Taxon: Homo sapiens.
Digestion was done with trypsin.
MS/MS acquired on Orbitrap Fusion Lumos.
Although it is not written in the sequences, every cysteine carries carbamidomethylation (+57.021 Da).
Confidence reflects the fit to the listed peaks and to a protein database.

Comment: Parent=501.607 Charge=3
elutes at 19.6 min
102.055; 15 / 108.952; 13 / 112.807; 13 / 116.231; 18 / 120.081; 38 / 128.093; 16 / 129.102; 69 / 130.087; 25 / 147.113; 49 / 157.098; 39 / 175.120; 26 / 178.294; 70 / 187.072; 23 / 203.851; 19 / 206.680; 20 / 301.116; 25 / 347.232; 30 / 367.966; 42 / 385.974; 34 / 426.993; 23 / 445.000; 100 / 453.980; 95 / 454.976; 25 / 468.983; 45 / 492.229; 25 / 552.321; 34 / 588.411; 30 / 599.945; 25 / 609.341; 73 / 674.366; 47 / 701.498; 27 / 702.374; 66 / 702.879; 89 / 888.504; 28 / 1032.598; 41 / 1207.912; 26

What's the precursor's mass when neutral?
1501.799 Da = 3 × (m/z − 1.00728).

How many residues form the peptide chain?
Length: 14 residues.

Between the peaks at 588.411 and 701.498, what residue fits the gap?
The residue matching the gap of 113.087 is leucine or isoleucine (L/I), residue mass 113.084.

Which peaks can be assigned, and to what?
147.113 y1 +K | 347.232 y3 +SI | 588.411 y5 +KL | 701.498 y6 +I | 1032.598 y9 +DSQ(+0.98) | 552.321 y10++ +A | 609.341 y11++ +N | 702.374 y13++ +GE | 157.098 b2 +VG | 130.087 y1-NH3 | 129.102 a2 | 301.116 internal GEN | 102.055 imm(E) | 702.879 y13++ isotope

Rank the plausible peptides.
VGENADSQ(+0.98)IKLSIK (confidence 0.95)

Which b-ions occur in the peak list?
b2.

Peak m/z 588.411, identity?
It is y5 at m/z 588.411: the last 5 residues (KLSIK), charge 1+.

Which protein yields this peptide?
Histone H1.0 (H1-0, P07305), residues 60 to 73.